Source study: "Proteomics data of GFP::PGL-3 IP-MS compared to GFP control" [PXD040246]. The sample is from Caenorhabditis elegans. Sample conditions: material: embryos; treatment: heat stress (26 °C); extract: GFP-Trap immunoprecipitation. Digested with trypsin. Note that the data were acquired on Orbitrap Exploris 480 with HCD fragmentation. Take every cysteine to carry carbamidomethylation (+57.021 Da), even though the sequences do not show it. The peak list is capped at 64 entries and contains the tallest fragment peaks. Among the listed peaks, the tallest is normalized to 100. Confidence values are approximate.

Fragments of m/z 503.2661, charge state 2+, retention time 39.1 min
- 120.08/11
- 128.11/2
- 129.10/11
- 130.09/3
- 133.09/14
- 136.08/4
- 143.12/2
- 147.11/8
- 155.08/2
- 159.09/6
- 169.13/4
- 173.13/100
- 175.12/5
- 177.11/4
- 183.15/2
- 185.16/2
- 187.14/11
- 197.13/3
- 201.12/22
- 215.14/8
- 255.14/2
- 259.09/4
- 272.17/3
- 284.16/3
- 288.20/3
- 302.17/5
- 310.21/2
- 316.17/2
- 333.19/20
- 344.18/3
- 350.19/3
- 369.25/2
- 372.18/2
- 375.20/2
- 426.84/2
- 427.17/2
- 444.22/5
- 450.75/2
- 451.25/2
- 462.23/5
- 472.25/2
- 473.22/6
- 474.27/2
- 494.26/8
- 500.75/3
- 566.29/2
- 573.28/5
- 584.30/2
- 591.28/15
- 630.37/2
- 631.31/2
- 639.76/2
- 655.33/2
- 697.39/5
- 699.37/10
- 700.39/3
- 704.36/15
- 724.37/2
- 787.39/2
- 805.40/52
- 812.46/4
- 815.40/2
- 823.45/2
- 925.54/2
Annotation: 147.11 (y1); 333.19 (y2); 462.23 (y3); 591.28 (y4); 704.36 (y5); 805.40 (y6); 201.12 (b2); 302.17 (b3); 129.10 (y1-H2O); 130.09 (y1-NH3); 316.17 (y2-NH3); 444.22 (y3-H2O); 787.39 (y6-H2O); 450.75 (y7-H2O++); 284.16 (b3-H2O); 655.33 (b6-H2O); 173.13 (a2); 494.26 (precursor-H2O++); 187.14 (int(LT-CO)); 197.13 (int(LT-H2O)); 215.14 (int(LT)); 259.09 (int(EE)); 344.18 (int(TLE)); 372.18 (int(LEE)); 473.22 (int(TLEE)); 159.09 (imm. W)
Proposed peptide: SLTLEEWK - almost certain, 99%
Elemental formula: C46H72N10O15
Theoretical neutral mass: 1004.5179 Da
Precursor error: -0.2 ppm
Explained intensity: 72%
Cleavages seen: 6 of 7
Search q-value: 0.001
Stretches of unproven order: S1-L2